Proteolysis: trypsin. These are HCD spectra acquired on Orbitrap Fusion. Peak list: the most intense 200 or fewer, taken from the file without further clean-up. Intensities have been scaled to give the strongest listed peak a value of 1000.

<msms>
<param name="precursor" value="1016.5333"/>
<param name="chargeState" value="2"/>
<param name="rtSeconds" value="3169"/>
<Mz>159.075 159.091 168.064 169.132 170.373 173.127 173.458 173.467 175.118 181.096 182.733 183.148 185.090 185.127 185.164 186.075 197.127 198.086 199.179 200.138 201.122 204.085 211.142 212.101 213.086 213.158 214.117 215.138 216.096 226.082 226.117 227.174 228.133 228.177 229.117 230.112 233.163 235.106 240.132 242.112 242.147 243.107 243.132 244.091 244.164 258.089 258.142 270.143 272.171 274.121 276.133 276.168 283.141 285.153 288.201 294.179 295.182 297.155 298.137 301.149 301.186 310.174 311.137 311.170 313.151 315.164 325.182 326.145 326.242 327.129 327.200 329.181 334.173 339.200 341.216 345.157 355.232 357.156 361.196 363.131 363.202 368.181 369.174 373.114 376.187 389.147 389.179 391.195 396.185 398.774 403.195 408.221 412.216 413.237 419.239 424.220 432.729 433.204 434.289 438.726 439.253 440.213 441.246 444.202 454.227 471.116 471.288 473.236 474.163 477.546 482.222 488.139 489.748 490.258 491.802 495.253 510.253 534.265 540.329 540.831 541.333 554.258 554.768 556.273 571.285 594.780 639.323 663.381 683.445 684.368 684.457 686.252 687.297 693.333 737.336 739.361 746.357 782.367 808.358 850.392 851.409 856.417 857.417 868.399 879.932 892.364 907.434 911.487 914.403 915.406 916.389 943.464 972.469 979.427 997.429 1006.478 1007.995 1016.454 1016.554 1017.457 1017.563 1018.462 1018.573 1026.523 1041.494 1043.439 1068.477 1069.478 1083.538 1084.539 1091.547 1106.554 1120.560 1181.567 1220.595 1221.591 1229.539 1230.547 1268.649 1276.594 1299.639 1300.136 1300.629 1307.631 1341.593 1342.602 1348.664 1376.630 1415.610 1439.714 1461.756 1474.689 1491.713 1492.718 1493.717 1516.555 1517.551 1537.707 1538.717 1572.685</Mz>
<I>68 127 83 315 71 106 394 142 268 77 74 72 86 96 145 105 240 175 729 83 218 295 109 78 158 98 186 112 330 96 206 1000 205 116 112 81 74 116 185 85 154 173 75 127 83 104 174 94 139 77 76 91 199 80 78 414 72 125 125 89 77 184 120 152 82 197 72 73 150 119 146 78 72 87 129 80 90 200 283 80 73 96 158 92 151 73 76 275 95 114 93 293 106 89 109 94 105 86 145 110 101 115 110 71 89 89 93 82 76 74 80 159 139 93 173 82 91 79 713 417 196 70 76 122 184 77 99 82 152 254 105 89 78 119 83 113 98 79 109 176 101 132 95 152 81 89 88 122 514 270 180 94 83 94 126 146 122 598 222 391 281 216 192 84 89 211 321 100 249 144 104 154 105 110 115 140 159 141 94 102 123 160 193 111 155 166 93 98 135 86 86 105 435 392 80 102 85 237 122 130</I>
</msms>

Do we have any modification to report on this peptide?
No.

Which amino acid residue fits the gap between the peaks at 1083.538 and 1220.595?
Subtraction gives 137.057, which matches the residue mass of histidine (H) (137.059).

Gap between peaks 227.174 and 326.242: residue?
It works out to 99.068, which fits valine (V) (residue mass 99.068).

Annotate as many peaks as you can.
* 294.179 = y2
* 408.221 = y3
* 571.285 = y4
* 684.368 = y5
* 856.417 = y7
* 1026.523 = y9
* 1083.538 = y10
* 1220.595 = y11
* 1307.631 = y12
* 1491.713 = y14
* 746.357 = y14^2
* 227.174 = b2
* 326.242 = b3
* 1348.664 = b14
* 1461.756 = b15
* 943.464 = b18^2
* 276.168 = y2-H2O
* 391.195 = y3-NH3
* 554.258 = y4-NH3
* 782.367 = y6-NH3
* 1474.689 = y14-NH3
* 495.253 = b10-NH3^2
* 199.179 = a2
* 228.133 = internal GGI
* 285.153 = internal GGIG
* 297.155 = internal VNT-H2O
* 313.151 = internal NTP
* 315.164 = internal VNT
* 327.200 = internal LVN
* 412.216 = internal VNTP
* 228.177 = b2 isotope
* 295.182 = y2 isotope
* 857.417 = y7 isotope
* 1084.539 = y10 isotope
* 1221.591 = y11 isotope
* 1492.718 = y14 isotope
* 1493.717 = y14 2nd isotope

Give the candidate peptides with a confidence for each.
ILVNTPSSHGGIGDLYNFK (confident)

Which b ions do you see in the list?
b2, b3, b14, b15 and b18.

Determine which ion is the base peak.
Peak m/z 227.174 -> b2: the first 2 residues (IL), charge 1+.

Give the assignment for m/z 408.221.
The signal at m/z 408.221 corresponds to y3, namely the last 3 residues (NFK), charge 1+.

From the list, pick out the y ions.
y2, y3, y4, y5, y7, y9, y10, y11, y12 and y14.